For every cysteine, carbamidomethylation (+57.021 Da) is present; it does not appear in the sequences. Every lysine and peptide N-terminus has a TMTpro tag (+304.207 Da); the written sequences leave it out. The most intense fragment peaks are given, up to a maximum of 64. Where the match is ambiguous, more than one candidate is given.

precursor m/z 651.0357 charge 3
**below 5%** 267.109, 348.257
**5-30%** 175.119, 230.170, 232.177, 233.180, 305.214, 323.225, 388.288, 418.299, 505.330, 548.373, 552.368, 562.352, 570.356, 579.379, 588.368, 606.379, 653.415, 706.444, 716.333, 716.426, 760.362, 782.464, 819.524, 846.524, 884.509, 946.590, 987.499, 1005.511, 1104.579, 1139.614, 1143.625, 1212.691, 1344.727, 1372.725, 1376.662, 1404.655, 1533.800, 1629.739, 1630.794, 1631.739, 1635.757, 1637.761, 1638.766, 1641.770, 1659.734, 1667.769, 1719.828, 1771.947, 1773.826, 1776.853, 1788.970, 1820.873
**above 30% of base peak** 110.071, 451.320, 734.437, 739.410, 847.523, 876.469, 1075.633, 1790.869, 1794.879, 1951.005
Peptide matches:
#1 LSTQLVEHCQK	very high
Modified residues: only the fixed ones
Chemical formula: C72[13C]14H145N19[15N]4O25S
Error: -0.1 ppm
Intensity explained: 48%
Backbone bonds with an ion: 10 of 10
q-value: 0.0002
Species: Rattus norvegicus
Observed mass: 1950.085 Da
Order not shown by the fragments: none
Annotated peaks: 734.44 (b4); 110.07 (imm H); 739.41 (y3); 847.52 (b5); 876.47 (y4); 451.32 (y1); 1075.63 (b7); 946.59 (b6); 579.38 (y2); 1005.51 (y5); 305.21 (whole tag); 418.30 (b1); 987.50 (y5-H2O); 588.37 (b3-H2O); 716.43 (b4-H2O); 1212.69 (b8); 562.35 (y2-NH3); 606.38 (b3); 505.33 (b2); 1104.58 (y6); 1344.73 (a9); 1372.73 (b9); 819.52 (a5); 1533.80 (y10); 706.44 (a4); 267.11 (int(EH))

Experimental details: Taxonomy: Rattus norvegicus. Experimental condition: material: hippocampus; time: aged (70 weeks old at start); tmt mix: ethanol gavage and water gavage rats; fraction: 7. Peptides were generated by digestion with trypsin. Acquisition instrument: Q Exactive HF.